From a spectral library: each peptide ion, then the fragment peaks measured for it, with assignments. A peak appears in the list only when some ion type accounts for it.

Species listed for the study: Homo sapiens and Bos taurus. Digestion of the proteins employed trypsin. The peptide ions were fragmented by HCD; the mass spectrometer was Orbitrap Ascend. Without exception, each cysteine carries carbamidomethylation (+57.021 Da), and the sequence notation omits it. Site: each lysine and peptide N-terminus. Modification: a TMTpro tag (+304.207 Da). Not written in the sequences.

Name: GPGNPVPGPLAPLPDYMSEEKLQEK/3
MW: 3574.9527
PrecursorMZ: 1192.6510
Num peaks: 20
155.079 3 internal PG
362.231 13 b1+
365.211 6 internal PGPL
436.252 19 internal PGPLA
451.312 10 y1+
516.297 3 b3+
580.364 4 y2+
630.347 50 b4+
708.408 6 y3+
727.396 10 b5+
798.464 12 a6+
809.434 4 b6-NH3+
821.496 6 y4+
826.463 100 b6+
947.004 6 y10++
980.552 5 b8+
1053.075 16 y12++
1261.720 12 b11+
1473.770 5 y21++
1598.882 4 y24-H2O++
Confidence in the match: confident, 99%